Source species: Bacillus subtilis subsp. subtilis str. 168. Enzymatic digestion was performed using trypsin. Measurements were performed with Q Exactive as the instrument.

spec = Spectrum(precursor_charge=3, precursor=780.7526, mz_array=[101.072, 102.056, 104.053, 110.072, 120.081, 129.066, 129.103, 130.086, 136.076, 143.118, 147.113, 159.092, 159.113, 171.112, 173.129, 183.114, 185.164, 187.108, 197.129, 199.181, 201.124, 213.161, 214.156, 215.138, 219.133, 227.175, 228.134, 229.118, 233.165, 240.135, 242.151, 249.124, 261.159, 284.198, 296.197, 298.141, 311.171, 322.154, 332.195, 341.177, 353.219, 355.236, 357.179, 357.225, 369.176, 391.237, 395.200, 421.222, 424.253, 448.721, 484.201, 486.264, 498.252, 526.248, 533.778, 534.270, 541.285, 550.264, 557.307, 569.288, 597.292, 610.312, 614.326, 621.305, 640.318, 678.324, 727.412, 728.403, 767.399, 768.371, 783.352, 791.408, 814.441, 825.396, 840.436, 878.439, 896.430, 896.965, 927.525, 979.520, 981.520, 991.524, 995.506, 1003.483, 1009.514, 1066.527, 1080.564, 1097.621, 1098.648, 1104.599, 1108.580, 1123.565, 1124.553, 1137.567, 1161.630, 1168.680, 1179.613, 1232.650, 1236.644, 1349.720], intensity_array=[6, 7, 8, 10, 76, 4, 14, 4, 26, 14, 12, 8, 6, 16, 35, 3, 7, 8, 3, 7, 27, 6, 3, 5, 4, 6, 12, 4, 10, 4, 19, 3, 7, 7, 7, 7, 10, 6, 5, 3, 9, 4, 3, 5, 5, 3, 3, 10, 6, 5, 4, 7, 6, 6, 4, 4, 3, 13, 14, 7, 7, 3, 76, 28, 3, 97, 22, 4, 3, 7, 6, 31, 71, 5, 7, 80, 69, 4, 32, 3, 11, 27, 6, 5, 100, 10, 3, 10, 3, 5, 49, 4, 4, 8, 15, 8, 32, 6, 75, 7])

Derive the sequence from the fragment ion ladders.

The precursor's neutral mass is 2339.236 Da, given m/z 780.7526 and charge 3+.

y series from the C-terminal end, starting value H2O + H+ (19.018):
y2 322.154: +303.136 = perhaps M(+15.99) + R (order unknown)
y3 421.222: +99.068 = V
y4 550.264: +129.042 = E
y5 621.305: +71.041 = A
y6 678.324: +57.019 = G
y7 791.408: +113.084 = L/I
y8 878.439: +87.031 = S
y9 991.524: +113.085 = L/I
y10 1104.599: +113.075 = L/I
y11 1161.630: +57.031 = G
Delta (MH+ - last y): 1178.61 = a stretch that the mass alone does not identify

Reading the b ions from the N-terminus, with a proton (1.007) as the start:
b2 201.124: +200.117 = perhaps L/I + S, or T + V (order unknown)
b4 395.200: +194.076 = perhaps G + H (order unknown)
b5 526.248: +131.048 = M
b7 768.371: +242.123 = perhaps E + L/I, or K + N (order unknown)
b8 825.396: +57.025 = G
b9 896.430: +71.034 = A
b10 1009.514: +113.084 = L/I
b11 1108.580: +99.066 = V
b12 1179.613: +71.033 = A
b13 1236.644: +57.031 = G
b14 1349.720: +113.076 = L/I

These singly charged ions give only part of the sequence: <gap 200.117><gap 194.076>M<gap 242.123>GALVAGLLSLGAEV<gap 303.136>. Read L as L or I.

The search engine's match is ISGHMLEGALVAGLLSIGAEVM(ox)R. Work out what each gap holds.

- IS: calculated 200.116, observed 200.117
- GH: calculated 194.080, observed 194.076
- LE: calculated 242.127, observed 242.123
- M(ox)R: calculated 303.137, observed 303.136
Whole peptide: calculated 2339.234 Da, measured 2339.236.

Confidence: 99%
Annotated peaks: 322.154 y2, 421.222 y3, 550.264 y4, 621.305 y5, 678.324 y6, 791.408 y7, 878.439 y8, 991.524 y9, 1104.599 y10, 1161.630 y11, 201.124 b2, 395.200 b4, 526.248 b5, 768.371 b7, 825.396 b8, 896.430 b9, 448.721 b9^2, 1009.514 b10, 1108.580 b11, 1179.613 b12, 1236.644 b13, 1349.720 b14, 357.225 y3-CH4SO, 486.264 y4-CH4SO, 557.307 y5-CH4SO, 614.326 y6-CH4SO, 727.412 y7-CH4SO, 814.441 y8-CH4SO, 927.525 y9-CH4SO, 183.114 b2-H2O, 240.135 b3-H2O, 173.129 a2, 498.252 a5, 981.520 a10, 101.072 int GA-CO, 129.066 int GA, 143.118 int VA-CO, 171.112 int VA, 185.164 int LV-CO, 199.181 int LL-CO, 213.161 int LV, 227.175 int LL, 228.134 int VAG, 229.118 int EV, 242.151 int GAL, 284.198 int ALV, 355.236 int ALVA, 357.179 int GAEV, 102.056 imm. E, 104.053 imm. M, 110.072 imm. H